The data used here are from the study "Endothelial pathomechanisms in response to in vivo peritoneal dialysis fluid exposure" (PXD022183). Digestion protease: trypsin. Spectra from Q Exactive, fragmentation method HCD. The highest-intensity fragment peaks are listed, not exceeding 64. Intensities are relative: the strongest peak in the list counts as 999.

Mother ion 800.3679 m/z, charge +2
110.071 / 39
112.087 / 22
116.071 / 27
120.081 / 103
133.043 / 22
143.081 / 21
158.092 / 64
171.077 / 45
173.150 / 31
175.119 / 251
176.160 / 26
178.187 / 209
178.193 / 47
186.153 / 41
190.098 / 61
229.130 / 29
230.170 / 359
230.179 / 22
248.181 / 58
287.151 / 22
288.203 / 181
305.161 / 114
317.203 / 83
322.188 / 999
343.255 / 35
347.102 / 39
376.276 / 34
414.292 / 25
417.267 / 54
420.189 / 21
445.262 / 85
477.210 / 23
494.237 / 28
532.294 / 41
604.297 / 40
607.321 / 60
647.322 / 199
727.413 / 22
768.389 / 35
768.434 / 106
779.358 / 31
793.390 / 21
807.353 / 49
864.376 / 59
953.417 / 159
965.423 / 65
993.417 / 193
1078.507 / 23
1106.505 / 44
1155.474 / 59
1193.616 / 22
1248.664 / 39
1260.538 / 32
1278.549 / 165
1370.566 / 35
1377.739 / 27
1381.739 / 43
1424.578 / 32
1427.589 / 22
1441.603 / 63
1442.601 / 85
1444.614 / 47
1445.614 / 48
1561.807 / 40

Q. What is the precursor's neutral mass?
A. It is 1598.721 Da, since (m/z − 1.00728) × 2 gives that value.

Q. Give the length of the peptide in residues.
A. Residue count: 12.

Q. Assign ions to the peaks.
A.
m/z 175.12: y1
m/z 322.19: y2
m/z 494.24: y4
m/z 607.32: y5
m/z 793.39: y7
m/z 953.42: y8
m/z 477.21: y8 2+
m/z 1155.47: y10
m/z 317.20: b1
m/z 445.26: b2
m/z 532.29: b3
m/z 647.32: b4
m/z 807.35: b5
m/z 864.38: b6
m/z 993.42: b7
m/z 1106.51: b8
m/z 1278.55: b10
m/z 158.09: y1-NH3
m/z 305.16: y2-NH3
m/z 420.19: y3-NH3
m/z 1260.54: b10-H2O
m/z 417.27: a2
m/z 779.36: a5
m/z 965.42: a7
m/z 1078.51: a8
m/z 347.10: internal C[Carbamidomethyl]GE
m/z 112.09: immonium R-NH3
m/z 120.08: immonium F
m/z 133.04: immonium C(cam)
m/z 230.17: cleaved tag

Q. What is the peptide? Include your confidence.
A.
1) [TMT6plex]-SQSDC[Carbamidomethyl]GELGDFR, 99%

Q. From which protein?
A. CapZ-interacting protein (RCSD1, Q6JBY9), residues 177 to 188.

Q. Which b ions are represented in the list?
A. b1, b2, b3, b4, b5, b6, b7, b8 and b10.

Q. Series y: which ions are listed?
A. y1, y2, y4, y5, y7, y8 and y10.